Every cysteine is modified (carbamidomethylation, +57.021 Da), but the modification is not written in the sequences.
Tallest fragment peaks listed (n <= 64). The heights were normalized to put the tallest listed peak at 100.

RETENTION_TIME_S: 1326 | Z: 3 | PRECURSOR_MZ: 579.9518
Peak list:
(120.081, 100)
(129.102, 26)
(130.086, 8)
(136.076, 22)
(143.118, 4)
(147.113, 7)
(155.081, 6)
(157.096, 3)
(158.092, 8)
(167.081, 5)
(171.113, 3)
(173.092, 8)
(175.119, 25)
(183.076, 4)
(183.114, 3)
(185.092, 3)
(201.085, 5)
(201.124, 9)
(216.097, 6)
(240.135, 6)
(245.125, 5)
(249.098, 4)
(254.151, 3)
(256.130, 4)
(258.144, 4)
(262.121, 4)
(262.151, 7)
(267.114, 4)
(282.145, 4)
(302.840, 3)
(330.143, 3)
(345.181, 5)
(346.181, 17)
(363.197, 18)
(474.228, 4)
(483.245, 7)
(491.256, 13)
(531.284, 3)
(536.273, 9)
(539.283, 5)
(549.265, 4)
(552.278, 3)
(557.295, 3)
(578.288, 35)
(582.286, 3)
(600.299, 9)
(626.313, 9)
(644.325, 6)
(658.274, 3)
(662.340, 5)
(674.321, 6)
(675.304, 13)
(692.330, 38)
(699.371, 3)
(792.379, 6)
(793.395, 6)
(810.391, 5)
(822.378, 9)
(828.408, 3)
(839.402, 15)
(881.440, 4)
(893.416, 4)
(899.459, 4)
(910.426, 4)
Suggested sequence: EAVKESPSAFNSQTSR, probability 99%
Modified residues: none
Precursor mass error: +0.4 ppm
Explained intensity: 69%
Backbone bonds with an ion: 11 of 15
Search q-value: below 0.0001
Protein match: Nitroreductase domain-containing protein (PMI0048, B4F2Y4)
Location: 35-50
Taxon: Proteus mirabilis
Neutral mass: 1736.834 Da
Ions assigned:
m/z 120.08: Imm-F
m/z 143.12: int(AV-CO)
m/z 157.10: int(SP-CO)
m/z 158.09: y1-NH3
m/z 167.08: int(SP-H2O)
m/z 171.11: int(AV)
m/z 173.09: a2
m/z 175.12: y1
m/z 183.08: b2-H2O
m/z 185.09: int(SP)
m/z 201.09: b2
m/z 216.10: int(SQ)
m/z 240.14: int(KE-H2O)
m/z 245.13: y2-NH3
m/z 256.13: int(PSA)
m/z 258.14: int(KE)
m/z 262.15: y2
m/z 282.15: b3-H2O
m/z 330.14: int(NSQ)
m/z 363.20: y3
m/z 474.23: y4-NH3
m/z 491.26: y4
m/z 539.28: b5-H2O
m/z 557.30: b5
m/z 578.29: y5
m/z 626.31: b6-H2O
m/z 644.33: b6
m/z 674.32: y6-H2O
m/z 675.30: y6-NH3
m/z 692.33: y6
m/z 810.39: b8-H2O
m/z 822.38: y7-NH3
m/z 828.41: b8
m/z 839.40: y7
m/z 881.44: b9-H2O
m/z 893.42: y8-NH3
m/z 899.46: b9
m/z 910.43: y8

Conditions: The study covers Candida albicans and Proteus mirabilis HI4320. Experimental condition: strain: HI4320; medium: KBM cell culture medium; treatment: none (unconditioned medium); time: 5 h. The digesting enzyme was trypsin. The experiment used Q Exactive HF as its mass spectrometer.